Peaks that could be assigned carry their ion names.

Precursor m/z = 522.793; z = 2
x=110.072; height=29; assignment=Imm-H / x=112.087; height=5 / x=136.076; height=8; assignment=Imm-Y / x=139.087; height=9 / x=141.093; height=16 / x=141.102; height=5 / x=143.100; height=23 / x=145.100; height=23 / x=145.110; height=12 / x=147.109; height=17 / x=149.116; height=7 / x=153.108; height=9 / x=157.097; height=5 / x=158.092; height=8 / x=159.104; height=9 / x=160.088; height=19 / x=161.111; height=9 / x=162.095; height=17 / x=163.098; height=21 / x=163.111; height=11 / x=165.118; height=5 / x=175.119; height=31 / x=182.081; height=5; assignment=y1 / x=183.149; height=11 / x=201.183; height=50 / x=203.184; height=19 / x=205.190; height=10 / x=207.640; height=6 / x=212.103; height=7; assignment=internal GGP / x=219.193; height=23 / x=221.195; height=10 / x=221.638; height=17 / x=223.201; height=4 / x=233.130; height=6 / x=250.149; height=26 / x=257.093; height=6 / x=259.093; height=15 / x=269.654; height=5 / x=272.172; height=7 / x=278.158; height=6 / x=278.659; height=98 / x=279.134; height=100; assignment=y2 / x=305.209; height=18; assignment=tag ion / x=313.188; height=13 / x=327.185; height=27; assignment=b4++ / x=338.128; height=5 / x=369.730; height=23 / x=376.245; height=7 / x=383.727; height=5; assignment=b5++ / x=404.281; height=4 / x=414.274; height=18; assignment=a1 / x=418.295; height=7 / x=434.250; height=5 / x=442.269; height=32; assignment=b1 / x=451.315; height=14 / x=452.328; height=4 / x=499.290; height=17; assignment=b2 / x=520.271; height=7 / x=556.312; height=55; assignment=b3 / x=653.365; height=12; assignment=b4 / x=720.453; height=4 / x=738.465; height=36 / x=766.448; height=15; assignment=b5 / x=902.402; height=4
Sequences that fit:
1. (+304.21)-HGGPLPY (98%)
PTMs: an iTRAQ 8-plex tag on the N-terminus
Explained intensity: 33%
Backbone bonds with an ion: 6 of 6
Neutral mass: 1043.571 Da
Peptide ends: one end was not made by the enzyme
Order not shown by the fragments: none

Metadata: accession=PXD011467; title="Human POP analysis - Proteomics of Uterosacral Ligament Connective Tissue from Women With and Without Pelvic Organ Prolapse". The sample derives from Homo sapiens. The sample: material: uterosacral ligament connective tissue. For digestion, trypsin was used. The experiment used Q Exactive as its mass spectrometer.